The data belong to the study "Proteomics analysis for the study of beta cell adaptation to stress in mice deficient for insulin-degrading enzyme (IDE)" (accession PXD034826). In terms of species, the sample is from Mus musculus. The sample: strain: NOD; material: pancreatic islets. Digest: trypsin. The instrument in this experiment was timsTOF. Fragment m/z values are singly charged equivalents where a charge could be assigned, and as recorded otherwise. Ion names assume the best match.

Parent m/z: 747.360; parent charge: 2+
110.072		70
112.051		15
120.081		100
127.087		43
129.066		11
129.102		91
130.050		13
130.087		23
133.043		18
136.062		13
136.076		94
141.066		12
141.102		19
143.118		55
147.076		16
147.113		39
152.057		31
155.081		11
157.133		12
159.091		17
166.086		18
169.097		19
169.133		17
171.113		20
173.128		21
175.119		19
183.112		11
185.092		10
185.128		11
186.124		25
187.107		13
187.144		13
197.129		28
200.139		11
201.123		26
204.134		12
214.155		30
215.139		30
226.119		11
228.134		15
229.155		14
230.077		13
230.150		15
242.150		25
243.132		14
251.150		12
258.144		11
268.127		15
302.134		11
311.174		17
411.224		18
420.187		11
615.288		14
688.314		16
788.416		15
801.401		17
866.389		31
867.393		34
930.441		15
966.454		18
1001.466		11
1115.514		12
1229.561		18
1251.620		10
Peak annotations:
| m/z | ion |
|---|---|
| 120.081 | immonium F |
| 166.086 | y1 |
| 230.150 | b2 |
| 615.288 | b11 2+ |
| 688.314 | b6 |
| 801.401 | b7 |
| 930.441 | b8 |
| 1115.514 | b10 |
| 1229.561 | b11 |
Peptide call: TKEEAELEANNVF
Conf.: probable
Modifications: none
Chemical formula: C64H100N16O25
Monoisotopic mass: 1492.7046 Da
Bonds covered: 7 of 12
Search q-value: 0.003
Protein match: UMP-CMP kinase 2, mitochondrial (Cmpk2, Q3U5Q7)
Organism: Mus musculus
Neutral mass: 1492.705 Da
Cleavage: one end was not made by the enzyme